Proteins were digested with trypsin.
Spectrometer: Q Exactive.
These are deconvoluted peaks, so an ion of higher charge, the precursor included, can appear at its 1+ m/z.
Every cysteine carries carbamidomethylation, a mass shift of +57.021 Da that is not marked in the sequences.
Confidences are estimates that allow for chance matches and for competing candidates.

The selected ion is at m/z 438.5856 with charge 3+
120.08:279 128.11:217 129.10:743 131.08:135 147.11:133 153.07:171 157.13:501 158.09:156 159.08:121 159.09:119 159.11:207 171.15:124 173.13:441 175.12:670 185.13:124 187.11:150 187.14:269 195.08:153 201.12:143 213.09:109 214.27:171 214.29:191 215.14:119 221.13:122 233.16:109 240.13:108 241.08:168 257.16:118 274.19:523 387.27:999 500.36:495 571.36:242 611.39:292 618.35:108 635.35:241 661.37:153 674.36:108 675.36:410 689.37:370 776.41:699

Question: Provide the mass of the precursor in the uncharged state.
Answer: The expression (m/z − 1.00728) × 3 evaluates to 1312.735 Da.

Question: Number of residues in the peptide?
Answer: The peptide is 11 residues long.

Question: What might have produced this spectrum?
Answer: {"ALKEEDQLLVR": "99%"}

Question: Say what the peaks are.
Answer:
m/z 157.13: a2
m/z 158.09: y1-NH3
m/z 175.12: y1
m/z 185.13: b2
m/z 257.16: y2-NH3
m/z 274.19: y2
m/z 387.27: y3
m/z 500.36: y4
m/z 611.39: y5-NH3

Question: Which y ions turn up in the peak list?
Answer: y1, y2, y3 and y4.

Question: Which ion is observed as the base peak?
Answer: At m/z 387.27 the ion is y3, which denotes the last 3 residues (LVR), charge 1+.